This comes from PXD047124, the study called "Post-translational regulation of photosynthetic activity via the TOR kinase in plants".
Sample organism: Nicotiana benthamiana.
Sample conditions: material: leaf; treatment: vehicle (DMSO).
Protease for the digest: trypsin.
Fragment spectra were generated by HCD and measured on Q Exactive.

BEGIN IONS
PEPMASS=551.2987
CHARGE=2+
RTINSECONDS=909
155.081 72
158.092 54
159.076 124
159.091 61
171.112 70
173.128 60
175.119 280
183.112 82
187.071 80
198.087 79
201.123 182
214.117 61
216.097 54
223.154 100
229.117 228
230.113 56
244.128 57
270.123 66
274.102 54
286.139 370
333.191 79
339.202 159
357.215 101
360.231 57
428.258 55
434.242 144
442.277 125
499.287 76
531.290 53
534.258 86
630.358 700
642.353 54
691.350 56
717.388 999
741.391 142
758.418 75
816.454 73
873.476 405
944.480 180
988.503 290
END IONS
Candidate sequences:
1. IDGVSSTPAVR (confidence 99%)
Chemical formula: C46H80N14O17
Calculated monoisotopic mass: 1100.5826 Da
Precursor error: +0.2 ppm
Matched intensity: 63%
Cleavages seen: 7 of 10
Observed mass: 1100.583 Da
Assigned peaks: y7 717.388, y6 630.358, y9 873.476, b3 286.139, y10 988.503, y1 175.119, b2 229.117, a2 201.123, y4 442.277, y8 816.454, AV internal 171.112, GVS internal 244.128, y1-NH3 158.092